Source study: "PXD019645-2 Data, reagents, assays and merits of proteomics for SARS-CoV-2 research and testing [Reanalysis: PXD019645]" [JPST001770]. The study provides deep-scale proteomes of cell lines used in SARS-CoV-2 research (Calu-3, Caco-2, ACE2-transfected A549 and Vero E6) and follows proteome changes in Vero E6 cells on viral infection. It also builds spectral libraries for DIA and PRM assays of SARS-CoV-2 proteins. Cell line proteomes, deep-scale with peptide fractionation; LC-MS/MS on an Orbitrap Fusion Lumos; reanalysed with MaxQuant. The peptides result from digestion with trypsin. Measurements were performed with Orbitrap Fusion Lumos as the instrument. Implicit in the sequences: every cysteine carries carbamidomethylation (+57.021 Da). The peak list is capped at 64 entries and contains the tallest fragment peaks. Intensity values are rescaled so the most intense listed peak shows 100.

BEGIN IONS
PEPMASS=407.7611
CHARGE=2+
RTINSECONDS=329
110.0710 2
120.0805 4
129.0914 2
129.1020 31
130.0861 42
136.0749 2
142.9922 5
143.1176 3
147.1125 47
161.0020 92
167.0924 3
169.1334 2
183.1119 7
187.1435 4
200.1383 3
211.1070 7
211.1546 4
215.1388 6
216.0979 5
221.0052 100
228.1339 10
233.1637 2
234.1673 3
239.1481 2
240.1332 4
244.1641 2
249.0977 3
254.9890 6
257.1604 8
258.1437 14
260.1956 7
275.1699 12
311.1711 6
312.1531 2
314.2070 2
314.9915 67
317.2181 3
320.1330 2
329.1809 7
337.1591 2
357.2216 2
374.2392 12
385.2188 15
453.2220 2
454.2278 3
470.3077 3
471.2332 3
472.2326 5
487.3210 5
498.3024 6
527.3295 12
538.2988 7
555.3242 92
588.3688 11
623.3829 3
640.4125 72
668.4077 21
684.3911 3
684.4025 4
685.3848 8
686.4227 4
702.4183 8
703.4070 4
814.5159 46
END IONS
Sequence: RVELGIK
Assignment confidence: moderate, 80%
Alternatives: DRLLGIK (very weak, 15%)
Measured neutral mass: 813.508 Da
Peak assignments for the first candidate: y1 +K at 147.1125, y2 +I at 260.1956, y3 +G at 317.2181, b3 +RVE at 385.2188, b4 +L at 498.3024, b5 +G at 555.3242, b6 +I at 668.4077, y1-H2O at 129.1020, y1-NH3 at 130.0861, b2-NH3 at 239.1481, b5-NH3 at 538.2988, a3 at 357.2216, a4 at 470.3077, a5 at 527.3295, a6 at 640.4125, prec at 814.5159